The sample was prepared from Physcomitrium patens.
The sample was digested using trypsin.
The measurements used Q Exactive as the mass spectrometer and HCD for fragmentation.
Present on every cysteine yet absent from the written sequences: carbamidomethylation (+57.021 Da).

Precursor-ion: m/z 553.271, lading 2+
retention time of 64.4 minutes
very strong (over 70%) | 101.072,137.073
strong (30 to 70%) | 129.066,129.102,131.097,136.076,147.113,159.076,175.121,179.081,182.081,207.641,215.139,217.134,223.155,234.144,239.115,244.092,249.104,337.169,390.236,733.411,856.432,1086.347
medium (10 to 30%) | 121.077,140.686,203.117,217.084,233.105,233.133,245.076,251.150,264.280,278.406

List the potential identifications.
GADETLEGVSK - 0.99

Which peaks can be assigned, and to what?
a2 101.072, b2 129.066, y1-H2O 129.102, y1 147.113, y2 234.144, b3 244.092, y4 390.236, y7 733.411

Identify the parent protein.
tRNA (guanine(9)-N(1))-methyltransferase (LOC112288890, A0A7I4BU38), residues 456 to 466.

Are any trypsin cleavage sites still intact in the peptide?
Missed cleavages: none.

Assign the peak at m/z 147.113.
m/z 147.113 is identified as y1, representing the last residue (K), charge 1+.